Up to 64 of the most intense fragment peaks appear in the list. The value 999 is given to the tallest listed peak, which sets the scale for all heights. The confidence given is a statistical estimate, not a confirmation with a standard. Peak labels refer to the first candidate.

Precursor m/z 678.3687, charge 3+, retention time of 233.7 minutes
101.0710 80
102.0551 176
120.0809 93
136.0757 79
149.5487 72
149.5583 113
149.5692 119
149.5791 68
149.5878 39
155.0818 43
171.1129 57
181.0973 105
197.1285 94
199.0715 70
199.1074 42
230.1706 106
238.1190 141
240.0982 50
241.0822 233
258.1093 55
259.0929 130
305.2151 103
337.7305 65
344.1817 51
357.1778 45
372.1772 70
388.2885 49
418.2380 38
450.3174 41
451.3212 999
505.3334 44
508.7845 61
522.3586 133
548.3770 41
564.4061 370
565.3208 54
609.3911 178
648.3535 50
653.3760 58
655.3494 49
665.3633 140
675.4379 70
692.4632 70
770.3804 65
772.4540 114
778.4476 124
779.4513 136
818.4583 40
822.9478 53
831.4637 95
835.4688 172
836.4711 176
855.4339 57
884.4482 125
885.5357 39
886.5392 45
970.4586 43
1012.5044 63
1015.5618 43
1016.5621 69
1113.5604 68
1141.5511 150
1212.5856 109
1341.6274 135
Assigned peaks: 451.3212 [y1 +K[+304.2071]] | 564.4061 [y2 +L] | 692.4632 [y3 +Q] | 653.3760 [y8++] | 831.4637 [y11++ +DQL] | 259.0929 [b2 +[+42.0106]-SE] | 372.1772 [b3 +L] | 884.4482 [b7] | 1012.5044 [b8 +Q] | 1141.5511 [b9 +E] | 1212.5856 [b10 +A] | 1341.6274 [b11 +E] | 675.4379 [y3-NH3] | 822.9478 [y11-NH3++] | 241.0822 [b2-H2O] | 102.0551 [a1] | 344.1817 [a3] | 1113.5604 [a9] | 240.0982 [QE-H2O internal] | 258.1093 [QE internal] | 357.1778 [LDQ internal] | 101.0710 [imm(Q)] | 305.2151 [intact tag]
Sequences that fit: {"[+42.0106]-SELDQLRQEAEQLK[+304.2071]": 0.99}
Modifications: acetylation on the N-terminus and a TMTpro tag on K14 | Precursor mass error: +4.0 ppm | Bonds covered: 10 of 13 | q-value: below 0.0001 | Source protein: Guanine nucleotide-binding protein G(I)/G(S)/G(T) subunit beta-1 (Gnb1, P62874) | Residues: 2-15 | Organism: Mus musculus | Measured neutral mass: 2032.084 Da
Probable co-eluting peptide: [+304.2071]-SLC[+57.0215]LGPTLIYSAK[+304.2071], charge 3, m/z 677.73; its peaks: 505.3334 [b2] | 522.3586 [y2] | 609.3911 [y3] | 665.3633 [b3] | 772.4540 [y4] | 778.4476 [b4] | 835.4688 [b5] | 885.5357 [y5]

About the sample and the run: Source species: Mus musculus. Proteolysis: trypsin. Recorded with HCD fragmentation (instrument: Orbitrap Fusion).